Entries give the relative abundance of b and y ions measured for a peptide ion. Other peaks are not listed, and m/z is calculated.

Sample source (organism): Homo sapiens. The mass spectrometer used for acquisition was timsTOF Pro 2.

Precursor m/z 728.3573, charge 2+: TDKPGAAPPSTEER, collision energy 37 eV
886.427;100 "y8"
815.389;72 "y7"
1023.511;72 "b11"
1111.538;72 "y11"
570.288;51 "b6"

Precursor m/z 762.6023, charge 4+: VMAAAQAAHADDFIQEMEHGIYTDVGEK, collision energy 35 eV
1302.587;100 "y23 2+"
559.777;85 "y10 2+"
432.245;75 "y4"
648.320;69 "y6"
519.245;66 "b11 2+"
276.155;65 "y2"
1098.991;64 "y19 2+"
333.177;56 "y3"
547.272;55 "y5"
811.383;55 "y7"
1203.039;53 "y21 2+"
302.153;47 "b3"
851.419;47 "b9"
1063.473;45 "y18 2+"
818.370;44 "y14 2+"
1238.558;44 "y22 2+"
1118.548;43 "y10"
981.489;36 "y9"
1005.959;31 "y17 2+"
373.190;30 "b4"
1378.631;27 "y12"
1507.673;15 "y13"
1200.541;11 "b22 2+"

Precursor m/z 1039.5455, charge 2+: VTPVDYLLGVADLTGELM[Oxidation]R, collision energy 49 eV
1177.588;100 "y11"
835.434;90 "y7"
621.302;74 "y5"
788.419;70 "b7"
1021.498;65 "y9"
950.461;62 "y8"
1057.593;57 "b10"
675.335;54 "b6"
1120.567;54 "y10"
958.524;47 "b9"
1290.672;46 "y12"

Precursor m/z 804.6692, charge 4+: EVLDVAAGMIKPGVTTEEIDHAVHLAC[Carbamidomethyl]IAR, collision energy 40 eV
631.825;100 "y11 2+"
420.729;98 "y7 2+"
1045.028;85 "y19 2+"
590.308;79 "y5"
457.229;69 "b4"
999.518;60 "b10"
840.451;58 "y7"
867.933;52 "y15 2+"
939.519;50 "y8"
752.888;46 "y13 2+"
359.240;44 "y3"
918.457;43 "y16 2+"
1010.556;41 "y9"
1295.167;40 "y24 2+"
703.392;40 "y6"
1147.615;37 "y10"
741.405;35 "b15 2+"
996.502;33 "y18 2+"
627.335;28 "b6"
920.972;24 "b18 2+"
688.367;11 "y12 2+"

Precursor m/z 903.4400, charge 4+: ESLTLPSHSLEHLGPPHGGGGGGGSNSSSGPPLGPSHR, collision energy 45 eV
382.214;100 "y7 2+"
945.479;75 "b18 2+"
763.421;61 "y7"
496.263;55 "y4"
1004.527;54 "y10"
641.350;53 "b6"
1055.494;53 "y24 2+"
952.473;43 "b9"
544.298;43 "b5"
430.741;40 "y8 2+"
553.284;39 "y5"
917.495;36 "y9"
1178.591;36 "y12"
860.474;32 "y8"

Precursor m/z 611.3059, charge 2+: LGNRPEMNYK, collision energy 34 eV
285.156;100 "b3"
1051.499;55 "y8"
912.436;44 "b8"
798.393;18 "b7"
667.352;12 "b6"

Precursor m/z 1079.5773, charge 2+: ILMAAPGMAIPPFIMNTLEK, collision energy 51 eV
1189.629;100 "y10"
429.253;57 "b4"
856.442;47 "b9"
500.290;46 "b5"
1092.576;33 "y9"
654.364;30 "b7"
604.330;27 "y5"
969.526;26 "b10"
358.216;25 "b3"
735.371;21 "y6"
490.287;14 "y4"
1373.750;13 "y12"
389.239;13 "y3"
227.175;12 "b2"
597.343;11 "b6"
785.405;11 "b8"
1302.713;10 "y11"
995.523;9 "y8"
1066.579;9 "b11"
1658.865;8 "y15"
848.455;7 "y7"
1561.812;1 "y14"